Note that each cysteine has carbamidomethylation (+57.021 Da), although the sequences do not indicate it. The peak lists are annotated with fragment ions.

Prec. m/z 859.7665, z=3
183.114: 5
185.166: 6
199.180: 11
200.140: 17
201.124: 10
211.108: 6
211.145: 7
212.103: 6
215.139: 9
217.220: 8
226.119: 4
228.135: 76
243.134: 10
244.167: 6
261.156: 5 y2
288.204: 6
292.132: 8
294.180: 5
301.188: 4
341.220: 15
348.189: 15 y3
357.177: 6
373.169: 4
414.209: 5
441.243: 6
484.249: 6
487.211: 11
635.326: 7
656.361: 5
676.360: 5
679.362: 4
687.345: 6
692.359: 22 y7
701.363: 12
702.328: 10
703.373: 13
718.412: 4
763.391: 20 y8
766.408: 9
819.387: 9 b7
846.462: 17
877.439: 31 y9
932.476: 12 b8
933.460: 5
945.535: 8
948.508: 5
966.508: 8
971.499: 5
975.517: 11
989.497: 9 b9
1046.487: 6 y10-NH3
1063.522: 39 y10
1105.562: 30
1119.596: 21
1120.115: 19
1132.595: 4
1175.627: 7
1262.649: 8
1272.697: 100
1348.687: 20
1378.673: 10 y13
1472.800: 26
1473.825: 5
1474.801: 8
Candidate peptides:
* EGQEYLVIGPITDVWNAGSTVSNK | 90%
Modifications: none; Elemental formula: C114H177N29O39; Bonds covered: 10 of 23; Precursor neutral mass: 2576.278 Da; Order taken from the database: E1-V7, P10-I11, T12-V14, G18-V21, N23-K24

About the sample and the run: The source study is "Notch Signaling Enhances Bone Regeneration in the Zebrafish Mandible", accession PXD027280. The origin of the sample is Danio rerio. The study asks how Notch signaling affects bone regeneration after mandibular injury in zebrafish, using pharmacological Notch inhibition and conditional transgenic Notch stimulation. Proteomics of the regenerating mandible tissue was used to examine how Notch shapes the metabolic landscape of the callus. Digestion of the proteins employed trypsin. The experiment used Q Exactive HF as its mass spectrometer. Fragment m/z values are singly charged equivalents where a charge could be assigned, and as recorded otherwise.